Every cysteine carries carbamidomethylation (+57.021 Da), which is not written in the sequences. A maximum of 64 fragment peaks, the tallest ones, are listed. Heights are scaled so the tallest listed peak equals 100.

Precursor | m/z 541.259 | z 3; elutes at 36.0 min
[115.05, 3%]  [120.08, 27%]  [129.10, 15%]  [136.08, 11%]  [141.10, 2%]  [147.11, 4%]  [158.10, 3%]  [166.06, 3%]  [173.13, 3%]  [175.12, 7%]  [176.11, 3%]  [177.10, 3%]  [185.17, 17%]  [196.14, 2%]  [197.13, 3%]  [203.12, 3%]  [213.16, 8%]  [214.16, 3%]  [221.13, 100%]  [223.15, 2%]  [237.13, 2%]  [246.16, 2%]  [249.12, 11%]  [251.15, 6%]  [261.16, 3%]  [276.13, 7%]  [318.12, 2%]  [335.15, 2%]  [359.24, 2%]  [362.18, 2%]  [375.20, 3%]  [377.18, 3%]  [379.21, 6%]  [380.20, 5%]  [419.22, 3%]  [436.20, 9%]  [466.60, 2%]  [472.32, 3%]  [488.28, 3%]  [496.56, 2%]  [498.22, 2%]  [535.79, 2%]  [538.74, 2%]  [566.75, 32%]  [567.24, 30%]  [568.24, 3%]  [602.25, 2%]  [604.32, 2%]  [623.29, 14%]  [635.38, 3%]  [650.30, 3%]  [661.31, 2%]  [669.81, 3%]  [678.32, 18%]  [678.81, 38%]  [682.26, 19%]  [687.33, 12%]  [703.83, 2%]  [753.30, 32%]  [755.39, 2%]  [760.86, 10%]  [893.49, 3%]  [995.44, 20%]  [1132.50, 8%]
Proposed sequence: TFQIHK[+114.0429]ADMTCR
P(correct): 99%
Mods: a diglycine remnant of ubiquitin on K6
Formula: C67H108N22O21S2
Calculated mass: 1620.7501 Da
Matched intensity: 75%
Bond coverage: 11 of 11
Protein: Histone acetyltransferase type B catalytic subunit (Hat1, Q8BY71)
Protein positions: 155-166
Organism: Mus musculus
Peptide ends: one end was not made by the enzyme
Residues the ladder does not order: none
Matched peaks: a2 at 221.13; y10-NH3++ at 678.81; y6 at 753.30; y8++ at 566.75; y4 at 567.24; imm(F) at 120.08; y7 at 995.44; y5 at 682.26; y10-H2O++ at 678.32; y9++ at 623.29; y10++ at 687.33; b2 at 249.12; y11++ at 760.86; y3 at 436.20; y8 at 1132.50; y1 at 175.12; int. FQ at 276.13; int. IH at 251.15; int. QIH at 379.21; int. HK[+114.0429] at 380.20; b3 at 377.18; y1-NH3 at 158.10; y7++ at 498.22; y2-NH3 at 318.12; y2 at 335.15; int. IH-CO at 223.15

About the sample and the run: The sample was taken from Mus musculus. Recorded for this sample: material: macrophages; treatment: lipopolysaccharide; extract: K-ε-GG ubiquitin remnant peptide enrichment. Proteins were proteolysed with trypsin. Mass spectrometer: Q Exactive. Fragmentation method: HCD.